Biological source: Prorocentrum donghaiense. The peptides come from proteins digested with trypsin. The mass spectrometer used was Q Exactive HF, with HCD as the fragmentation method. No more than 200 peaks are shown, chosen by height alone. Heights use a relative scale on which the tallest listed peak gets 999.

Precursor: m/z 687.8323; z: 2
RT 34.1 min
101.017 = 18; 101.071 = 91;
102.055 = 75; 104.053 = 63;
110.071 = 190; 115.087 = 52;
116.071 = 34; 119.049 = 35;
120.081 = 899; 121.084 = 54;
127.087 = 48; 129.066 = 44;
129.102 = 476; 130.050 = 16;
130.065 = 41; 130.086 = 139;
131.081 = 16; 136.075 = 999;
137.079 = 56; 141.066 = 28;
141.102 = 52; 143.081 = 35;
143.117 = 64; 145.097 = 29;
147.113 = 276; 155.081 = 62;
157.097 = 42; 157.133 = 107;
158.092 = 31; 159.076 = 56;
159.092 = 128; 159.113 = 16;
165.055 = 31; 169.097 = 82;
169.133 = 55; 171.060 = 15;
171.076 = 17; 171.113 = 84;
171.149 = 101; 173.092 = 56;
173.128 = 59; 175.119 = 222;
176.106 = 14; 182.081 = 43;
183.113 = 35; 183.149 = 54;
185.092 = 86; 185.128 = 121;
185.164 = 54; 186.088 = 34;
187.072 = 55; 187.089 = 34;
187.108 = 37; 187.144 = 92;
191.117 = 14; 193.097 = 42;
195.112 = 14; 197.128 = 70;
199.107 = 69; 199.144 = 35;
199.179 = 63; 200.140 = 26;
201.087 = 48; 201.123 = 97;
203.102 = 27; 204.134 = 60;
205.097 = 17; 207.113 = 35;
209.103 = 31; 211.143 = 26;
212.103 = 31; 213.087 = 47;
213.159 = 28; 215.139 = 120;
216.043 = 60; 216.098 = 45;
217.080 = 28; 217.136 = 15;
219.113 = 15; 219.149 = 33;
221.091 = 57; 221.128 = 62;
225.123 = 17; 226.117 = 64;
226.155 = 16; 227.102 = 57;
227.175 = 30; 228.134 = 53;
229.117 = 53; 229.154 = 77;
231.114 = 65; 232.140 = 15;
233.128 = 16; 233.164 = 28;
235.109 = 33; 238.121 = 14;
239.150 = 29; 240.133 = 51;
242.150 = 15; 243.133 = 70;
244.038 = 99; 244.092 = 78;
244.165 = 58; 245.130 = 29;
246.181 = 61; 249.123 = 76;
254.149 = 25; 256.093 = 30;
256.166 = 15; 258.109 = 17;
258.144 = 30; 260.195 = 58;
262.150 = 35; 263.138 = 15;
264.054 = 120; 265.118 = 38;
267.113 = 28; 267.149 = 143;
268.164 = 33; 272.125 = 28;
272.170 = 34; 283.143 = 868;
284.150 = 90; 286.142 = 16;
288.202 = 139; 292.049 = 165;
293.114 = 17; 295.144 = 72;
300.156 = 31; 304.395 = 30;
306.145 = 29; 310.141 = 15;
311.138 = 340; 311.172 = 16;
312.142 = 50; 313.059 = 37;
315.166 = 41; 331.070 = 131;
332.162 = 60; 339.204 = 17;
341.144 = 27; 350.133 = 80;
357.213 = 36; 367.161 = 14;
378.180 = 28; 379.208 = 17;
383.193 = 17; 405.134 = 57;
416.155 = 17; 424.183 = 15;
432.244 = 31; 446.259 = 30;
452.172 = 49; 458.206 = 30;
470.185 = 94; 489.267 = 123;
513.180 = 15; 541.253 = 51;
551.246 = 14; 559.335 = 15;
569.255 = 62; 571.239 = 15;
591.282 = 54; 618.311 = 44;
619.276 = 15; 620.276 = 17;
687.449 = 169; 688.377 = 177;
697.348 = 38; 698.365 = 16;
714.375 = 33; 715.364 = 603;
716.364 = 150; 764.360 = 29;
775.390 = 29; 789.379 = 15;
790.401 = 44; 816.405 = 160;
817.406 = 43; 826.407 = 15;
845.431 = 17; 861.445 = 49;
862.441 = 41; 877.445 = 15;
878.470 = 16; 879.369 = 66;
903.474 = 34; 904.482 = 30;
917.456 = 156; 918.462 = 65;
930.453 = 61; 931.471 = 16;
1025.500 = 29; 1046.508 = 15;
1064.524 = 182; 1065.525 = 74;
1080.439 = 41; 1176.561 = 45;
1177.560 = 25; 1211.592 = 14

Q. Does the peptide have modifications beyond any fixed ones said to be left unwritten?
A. The answer is no.

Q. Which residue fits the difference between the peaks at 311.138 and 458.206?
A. Subtraction gives 147.068, which matches the residue mass of phenylalanine (F) (147.068).

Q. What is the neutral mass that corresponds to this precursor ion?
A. Using (m/z − 1.00728) × 2, the mass is 1373.650 Da.

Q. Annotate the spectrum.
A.
  102.055 imm. E
  120.081 imm. F
  121.084 imm. F 13C
  129.102 y1-H2O
  130.086 y1-NH3
  136.075 imm. Y
  137.079 imm. Y 13C
  147.113 y1
  159.076 EG-CO internal
  171.113 TP-CO internal
  185.092 TT-H2O internal
  187.072 EG internal
  199.107 TP internal
  201.123 EV-CO internal
  203.102 TT internal
  221.128 FT-CO internal
  227.102 PE internal
  229.117 EV internal
  229.154 y2-NH3
  231.114 FT-H2O internal
  244.092 EGG internal
  246.181 y2
  249.123 FT internal
  267.149 FF-CO internal
  283.143 a2
  286.142 GEV internal
  295.144 FF internal
  300.156 TTP internal
  311.138 b2
  312.142 b2 13C
  341.144 PEGG internal
  357.213 y3-H2O
  432.244 y4
  458.206 b3
  470.185 PEGGE internal
  489.267 y5
  569.255 PEGGEV internal
  618.311 y6
  697.348 y7-H2O
  715.364 y7
  716.364 y7 13C
  816.405 y8
  817.406 y8 13C
  917.456 y9
  918.462 y9 13C
  1046.508 y10-H2O
  1064.524 y10
  1065.525 y10 13C
  1211.592 y11

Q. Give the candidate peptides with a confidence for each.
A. YFFTTPEGGEVK [99%]